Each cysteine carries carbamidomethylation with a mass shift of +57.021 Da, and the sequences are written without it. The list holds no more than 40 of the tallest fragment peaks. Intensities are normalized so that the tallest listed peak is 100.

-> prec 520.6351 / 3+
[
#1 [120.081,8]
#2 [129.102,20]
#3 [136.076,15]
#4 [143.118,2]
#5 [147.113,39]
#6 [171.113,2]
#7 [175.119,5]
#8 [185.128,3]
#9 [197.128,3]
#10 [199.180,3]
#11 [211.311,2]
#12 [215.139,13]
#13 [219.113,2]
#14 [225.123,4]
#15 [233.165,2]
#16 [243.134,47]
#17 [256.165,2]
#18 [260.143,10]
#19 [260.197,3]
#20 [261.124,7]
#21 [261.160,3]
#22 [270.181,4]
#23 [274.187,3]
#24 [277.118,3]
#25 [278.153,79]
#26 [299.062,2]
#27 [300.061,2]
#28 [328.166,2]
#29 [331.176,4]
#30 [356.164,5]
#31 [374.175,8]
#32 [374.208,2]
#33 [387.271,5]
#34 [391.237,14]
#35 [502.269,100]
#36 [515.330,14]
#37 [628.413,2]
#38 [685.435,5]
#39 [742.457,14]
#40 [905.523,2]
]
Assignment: VGIIGASGYGGIQLVR
Posterior probability: 99%
Alternative assignments: -
Mods: none; Calculated mass: 1558.8831 Da; Precursor mass error: +0.2 ppm; Intensity explained: 19%; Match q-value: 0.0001; From protein: N-acetyl-gamma-glutamyl-phosphate reductase (argC, P54899); Position in protein: 8-23; Organism: Synechocystis sp.; Neutral mass: 1558.883 Da; Stretches of unproven order: V1-I3, I4-G8
Peak annotations:
a2	129.10
Imm-Y	136.08
y1	175.12
b3	270.18
y2	274.19
y3	387.27
y4	515.33
y5	628.41
y6	685.44
y7	742.46
y8	905.52

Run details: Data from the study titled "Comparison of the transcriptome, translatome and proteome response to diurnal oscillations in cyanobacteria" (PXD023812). The sample was sourced from Synechocystis sp. PCC 6803 substr. GT-I. Sample details: strain: PCC 6803 substrain GT-I; material: cells; medium: BG-11; setting: turbidostat photobioreactor, artificial day-night light regime, 7% CO2. The proteins had been digested by trypsin. For these measurements the instrument was Q Exactive HF and fragmentation was done by HCD.